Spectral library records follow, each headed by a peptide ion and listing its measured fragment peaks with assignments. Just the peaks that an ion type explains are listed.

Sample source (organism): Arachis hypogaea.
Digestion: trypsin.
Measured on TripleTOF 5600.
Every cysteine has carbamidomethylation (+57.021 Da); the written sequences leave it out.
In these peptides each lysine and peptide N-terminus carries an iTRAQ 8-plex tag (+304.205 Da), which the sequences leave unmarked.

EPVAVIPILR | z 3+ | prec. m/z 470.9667
175.116 18 y1
401.287 11 y3
434.256 100 b1
498.339 32 y4
531.304 15 b2
611.430 12 y5
630.388 19 b3
693.452 9 y6-17
781.540 9 y7
800.492 7 b5
Match probability: 0.99

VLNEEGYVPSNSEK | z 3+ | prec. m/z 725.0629
404.281 59 b1
451.315 74 y1
517.372 36 b2
580.356 29 y2
631.419 30 b3
667.389 31 y3
760.449 33 b4
781.423 32 y4
868.472 35 y5
946.517 31 b6
965.523 64 y6
1081.591 46 a7
1109.594 100 b7
1208.655 38 b8
Match probability: 0.99